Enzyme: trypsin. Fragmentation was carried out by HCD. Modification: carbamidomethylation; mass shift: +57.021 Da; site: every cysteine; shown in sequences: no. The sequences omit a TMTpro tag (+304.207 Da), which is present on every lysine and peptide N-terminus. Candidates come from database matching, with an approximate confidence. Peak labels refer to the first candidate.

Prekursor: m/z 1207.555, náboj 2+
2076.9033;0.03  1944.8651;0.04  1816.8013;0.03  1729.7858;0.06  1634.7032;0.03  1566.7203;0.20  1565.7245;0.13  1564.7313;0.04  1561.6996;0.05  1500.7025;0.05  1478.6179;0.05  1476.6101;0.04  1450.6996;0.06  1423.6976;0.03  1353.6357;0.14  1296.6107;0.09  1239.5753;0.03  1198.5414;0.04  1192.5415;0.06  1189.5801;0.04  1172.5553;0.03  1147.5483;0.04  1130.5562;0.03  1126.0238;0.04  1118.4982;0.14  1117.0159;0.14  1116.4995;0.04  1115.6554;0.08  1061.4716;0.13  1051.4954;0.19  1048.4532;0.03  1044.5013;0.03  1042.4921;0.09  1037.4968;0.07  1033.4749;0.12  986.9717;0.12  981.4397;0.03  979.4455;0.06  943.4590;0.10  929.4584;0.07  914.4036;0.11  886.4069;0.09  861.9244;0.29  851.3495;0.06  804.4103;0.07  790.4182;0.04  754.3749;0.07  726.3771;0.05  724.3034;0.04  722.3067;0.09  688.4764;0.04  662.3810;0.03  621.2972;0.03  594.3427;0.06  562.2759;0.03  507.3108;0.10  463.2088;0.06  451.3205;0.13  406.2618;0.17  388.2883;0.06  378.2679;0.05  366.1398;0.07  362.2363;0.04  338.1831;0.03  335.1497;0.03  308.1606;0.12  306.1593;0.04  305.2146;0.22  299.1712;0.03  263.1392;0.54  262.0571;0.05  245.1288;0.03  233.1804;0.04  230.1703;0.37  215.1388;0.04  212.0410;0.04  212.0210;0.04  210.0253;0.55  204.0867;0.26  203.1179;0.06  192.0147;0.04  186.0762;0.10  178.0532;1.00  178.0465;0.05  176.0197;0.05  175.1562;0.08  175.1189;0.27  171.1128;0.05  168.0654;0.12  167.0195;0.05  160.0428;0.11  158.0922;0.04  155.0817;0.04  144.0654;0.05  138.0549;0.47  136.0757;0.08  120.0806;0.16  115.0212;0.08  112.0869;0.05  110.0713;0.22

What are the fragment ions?
mz,ion
1296.6107,y8
1353.6357,y9
1500.7025,y10
406.2618,b1
507.3108,b2
594.3427,b3
754.3749,b4
914.4036,b5
1061.4716,b6
1118.4982,b7
804.4103,b9(2+)
861.9244,b10(2+)
943.4590,b11(2+)
986.9717,b12(2+)
1051.4954,b13(2+)
1117.0159,b14(2+)
1042.4921,b13-H2O(2+)
378.2679,a1
726.3771,a4
886.4069,a5
1033.4749,a6
1198.5414,parent-H2O(2+)
662.3810,internal-GGKD
120.0806,immonium F
136.0757,immonium Y
305.2146,cleaved tag

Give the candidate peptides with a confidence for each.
{"TTSCCFGGKDYSEMY": 0.99}

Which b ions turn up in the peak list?
b1, b2, b3, b4, b5, b6, b7, b9, b10, b11, b12, b13 and b14.

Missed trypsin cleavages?
The enzyme failed to cut after K9, giving a count of 1.

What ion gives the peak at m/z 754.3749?
The m/z 754.3749 peak is b4, meaning the first 4 residues (TTSC), charge 1+.

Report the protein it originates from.
Regucalcin (Rgn, Q64374, Mus musculus), residues 245 to 259.